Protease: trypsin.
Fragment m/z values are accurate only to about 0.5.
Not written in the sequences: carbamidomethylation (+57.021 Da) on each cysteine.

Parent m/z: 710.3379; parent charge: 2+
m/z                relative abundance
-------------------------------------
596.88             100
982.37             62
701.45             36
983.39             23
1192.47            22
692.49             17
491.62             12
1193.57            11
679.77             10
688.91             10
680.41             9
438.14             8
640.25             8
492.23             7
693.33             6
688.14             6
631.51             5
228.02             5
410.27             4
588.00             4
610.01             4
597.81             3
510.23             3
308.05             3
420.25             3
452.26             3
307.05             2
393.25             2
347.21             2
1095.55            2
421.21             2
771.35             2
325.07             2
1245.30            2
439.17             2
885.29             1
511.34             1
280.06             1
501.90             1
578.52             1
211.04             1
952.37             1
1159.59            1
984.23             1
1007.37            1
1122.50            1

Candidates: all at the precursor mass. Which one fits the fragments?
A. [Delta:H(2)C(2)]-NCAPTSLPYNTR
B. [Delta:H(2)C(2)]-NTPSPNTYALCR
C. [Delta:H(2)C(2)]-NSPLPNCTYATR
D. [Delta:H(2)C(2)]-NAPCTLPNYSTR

Answer C: [Delta:H(2)C(2)]-NSPLPNCTYATR. Series b and y, matched ions: 2 for A, 2 for B, 14 for C and 2 for D.

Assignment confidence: 0.85
Peak assignments: 211.04 b2-NH3; 228.02 b2; 307.05 b3-H2O; 308.05 b3-NH3; 325.07 b3; 347.21 y3; 410.27 a4; 420.25 b4-H2O; 438.14 b4; 439.17 b4 M+1; 491.62 y8 2+; 492.23 y4-H2O; 510.23 y4; 511.34 y4 M+1; 596.88 y10 2+; 640.25 y11 2+; 701.45 p-H2O 2+; 982.37 y8; 983.39 y8 M+1; 1095.55 y9; 1192.47 y10; 1193.57 y10 M+1